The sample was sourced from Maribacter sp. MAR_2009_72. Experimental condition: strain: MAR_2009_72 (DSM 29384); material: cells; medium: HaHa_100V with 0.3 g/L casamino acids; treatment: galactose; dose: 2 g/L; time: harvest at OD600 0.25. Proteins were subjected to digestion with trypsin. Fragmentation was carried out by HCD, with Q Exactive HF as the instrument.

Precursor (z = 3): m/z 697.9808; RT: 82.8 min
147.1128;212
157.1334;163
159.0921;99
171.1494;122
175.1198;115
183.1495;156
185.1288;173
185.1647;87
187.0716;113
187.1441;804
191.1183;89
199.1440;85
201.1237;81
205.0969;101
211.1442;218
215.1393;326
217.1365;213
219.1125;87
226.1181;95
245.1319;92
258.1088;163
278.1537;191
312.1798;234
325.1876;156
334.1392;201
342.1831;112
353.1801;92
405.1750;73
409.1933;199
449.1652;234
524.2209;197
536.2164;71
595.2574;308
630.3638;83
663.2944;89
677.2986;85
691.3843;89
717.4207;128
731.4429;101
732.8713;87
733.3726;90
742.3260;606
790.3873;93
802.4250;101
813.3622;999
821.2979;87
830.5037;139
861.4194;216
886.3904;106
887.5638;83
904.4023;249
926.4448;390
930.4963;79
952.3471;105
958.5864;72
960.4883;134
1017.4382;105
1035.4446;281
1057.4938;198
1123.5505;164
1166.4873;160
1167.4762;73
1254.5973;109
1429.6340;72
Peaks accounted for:
147.11,y(1)
157.13,internal IA-CO
185.13,internal IA
187.14,a(2)
191.12,internal AF-CO
205.10,internal FG
215.14,b(2)
217.14,internal MI-CO
219.11,internal AF
245.13,internal MI
278.15,y(2)
334.14,internal FGE
405.18,internal AFAD
409.19,y(3)
449.17,internal FGED
524.22,y(4)
595.26,y(5)
663.29,b(6)
742.33,y(6)
813.36,y(7)
886.39,b(9)-H2O
904.40,b(9)
926.44,y(8)
1017.44,b(10)-H2O
1035.44,b(10)
1057.49,y(9)
1166.49,b(11)
1429.63,y(13)
Putative peptide: TIFGEDPSGMMIAFADMMK, 70%; or TIFGEDPSGMMLAFADMMK, 25%
I/L variants: identical fragment masses.
Probably co-isolated: EGAIAIAPIMYVALSYDHR (3+), giving y(1) 175.12, b(2) 187.07, b(3) 258.11, y(2) 312.18, y(5) 677.30, y(6) 790.39, y(7) 861.42, y(8) 960.49, y(9) 1123.55, y(10) 1254.60